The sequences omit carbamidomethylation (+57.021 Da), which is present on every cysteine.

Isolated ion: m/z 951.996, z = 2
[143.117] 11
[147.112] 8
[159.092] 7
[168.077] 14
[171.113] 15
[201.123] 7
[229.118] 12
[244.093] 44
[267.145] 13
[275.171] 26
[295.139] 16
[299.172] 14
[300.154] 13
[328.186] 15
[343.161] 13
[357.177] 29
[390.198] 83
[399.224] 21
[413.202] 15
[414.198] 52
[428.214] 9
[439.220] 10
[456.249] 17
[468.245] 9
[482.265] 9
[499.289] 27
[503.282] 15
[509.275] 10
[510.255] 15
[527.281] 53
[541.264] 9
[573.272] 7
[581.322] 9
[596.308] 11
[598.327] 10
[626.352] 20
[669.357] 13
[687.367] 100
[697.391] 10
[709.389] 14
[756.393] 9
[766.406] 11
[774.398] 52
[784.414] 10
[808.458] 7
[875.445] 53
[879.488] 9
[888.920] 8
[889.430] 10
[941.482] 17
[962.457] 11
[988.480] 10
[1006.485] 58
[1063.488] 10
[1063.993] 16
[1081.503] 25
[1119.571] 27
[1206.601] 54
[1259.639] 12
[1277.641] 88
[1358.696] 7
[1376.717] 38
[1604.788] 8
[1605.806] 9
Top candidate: AVQDLVASLMTSPSIN(+0.98)GAK
Est. probability: 99%
Mods: deamidation on N16
Molecular formula: C81H139N21O29S
Calculated monoisotopic mass: 1901.9768 Da
Protein: Penicillin-binding protein activator LpoB (B9G79_17215, A0A1Z3NCI4)
Position in protein: 51-69
Species: Bdellovibrio bacteriovorus
Neutral mass: 1901.977 Da
Assignments: 687.367 -> y7, 1277.641 -> y13, 390.198 -> y4, 1006.485 -> y10, 1206.601 -> y12, 527.281 -> b5, 875.445 -> y9, 414.198 -> b4, 774.398 -> y8, 244.093 -> int(QD), 1376.717 -> y14, 357.177 -> int(QDL), 499.289 -> a5, 1119.571 -> y11, 275.171 -> y3, 399.224 -> int(DLVA), 626.352 -> b6, 171.113 -> b2, 503.282 -> y5, 328.186 -> int(DLV), 510.255 -> b5-NH3, 413.202 -> int(PSIN(+0.98)), 299.172 -> b3, 343.161 -> int(VQD), 669.357 -> y7-H2O, 229.118 -> int(DL), 1259.639 -> y13-H2O, 143.117 -> a2, 766.406 -> b8-H2O, 509.275 -> b5-H2O, 988.480 -> y10-H2O, 697.391 -> b7, 784.414 -> b8, 879.488 -> b9-H2O, 756.393 -> y8-H2O, 541.264 -> int(PSIN(+0.98)GA), 147.112 -> y1, 201.123 -> y2-NH3, 1358.696 -> y14-H2O

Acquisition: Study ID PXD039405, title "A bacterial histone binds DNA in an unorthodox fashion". The sample: organism: Bdellovibrio bacteriovorus; material: cells; extract: whole cell extract; method: Q Exactive, HCD, 120 min gradient. The protease here was trypsin. Frag. method: HCD.